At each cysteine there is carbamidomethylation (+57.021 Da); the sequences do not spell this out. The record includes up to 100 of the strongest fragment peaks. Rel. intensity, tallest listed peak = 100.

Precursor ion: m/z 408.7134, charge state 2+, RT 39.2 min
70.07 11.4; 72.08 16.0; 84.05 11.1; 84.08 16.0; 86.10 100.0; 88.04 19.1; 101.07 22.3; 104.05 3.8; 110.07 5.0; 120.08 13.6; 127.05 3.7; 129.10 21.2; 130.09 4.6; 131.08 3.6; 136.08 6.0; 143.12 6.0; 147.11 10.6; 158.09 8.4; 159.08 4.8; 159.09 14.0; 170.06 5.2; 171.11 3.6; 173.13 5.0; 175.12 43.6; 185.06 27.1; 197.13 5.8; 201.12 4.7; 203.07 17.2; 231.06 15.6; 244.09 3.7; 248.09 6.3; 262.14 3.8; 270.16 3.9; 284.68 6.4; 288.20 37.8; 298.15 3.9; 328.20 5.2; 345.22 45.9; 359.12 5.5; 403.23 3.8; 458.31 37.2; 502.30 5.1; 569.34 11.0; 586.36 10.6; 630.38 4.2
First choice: DDQLGLR (prob. 0.99)
Precursor error: -1.8 ppm
Taxon: Dreissena polymorpha
Cleavage: one end was not made by the enzyme
Fragment annotation:
84.05 immonium Q-NH3
86.10 immonium L/I
88.04 a1
101.07 immonium Q
143.12 int. LG-CO
158.09 y1-NH3
171.11 int. LG
175.12 y1
203.07 a2
231.06 b2
244.09 int. DQ
288.20 y2
328.20 y3-NH3
345.22 y3
359.12 b3
458.31 y4
569.34 y5-NH3
586.36 y5

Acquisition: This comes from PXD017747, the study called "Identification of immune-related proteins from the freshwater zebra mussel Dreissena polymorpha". The analysed material came from Dreissena polymorpha. Enzyme used for proteolysis: trypsin. The data come from Q Exactive HF.